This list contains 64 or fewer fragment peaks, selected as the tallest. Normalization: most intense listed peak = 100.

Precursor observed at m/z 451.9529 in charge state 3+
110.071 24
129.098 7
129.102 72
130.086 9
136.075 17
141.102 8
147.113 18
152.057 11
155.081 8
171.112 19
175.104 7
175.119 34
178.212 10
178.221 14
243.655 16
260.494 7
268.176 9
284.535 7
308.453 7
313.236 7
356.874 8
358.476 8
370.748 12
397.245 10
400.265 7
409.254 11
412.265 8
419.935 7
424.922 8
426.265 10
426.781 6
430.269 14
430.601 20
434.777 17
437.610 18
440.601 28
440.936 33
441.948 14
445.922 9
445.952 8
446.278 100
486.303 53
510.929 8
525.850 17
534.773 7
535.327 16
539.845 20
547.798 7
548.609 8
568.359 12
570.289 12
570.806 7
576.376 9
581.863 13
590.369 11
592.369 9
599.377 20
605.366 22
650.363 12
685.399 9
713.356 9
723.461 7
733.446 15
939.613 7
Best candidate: KRIRVSQPLTR
Est. probability: 0.99
Next best: nothing close
Mods: none | Elemental formula: C58H108N22O15 | Theoretical neutral mass: 1352.8365 Da | Bond coverage: 6 of 10 | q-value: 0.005 | Source protein: Sestrin-3 (SESN3, P58005) | Taxon: Homo sapiens | Observed mass: 1352.837 Da | Order not fixed by the main ion series: I3-S6, P8-L9
Marked peaks: 175.119 = y1+, 243.655 = y4++, 268.176 = b2-NH3+, 370.748 = b6++, 409.254 = y10+++, 426.265 = b7-NH3++, 434.777 = b7++, 445.952 = prec-H2O+++, 446.278 = prec-NH3+++, 486.303 = y4+, 535.327 = y9++, 539.845 = b9++, 590.369 = b10++, 723.461 = b6-NH3+

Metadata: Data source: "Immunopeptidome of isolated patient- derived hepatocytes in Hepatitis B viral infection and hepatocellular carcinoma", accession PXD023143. Material from Homo sapiens was analysed. Sample conditions: extract: HLA-I bound peptides (immunoprecipitation). Protease treatment was omitted before the peptides were measured. Fragment spectra were generated by HCD and measured on Orbitrap Fusion Lumos.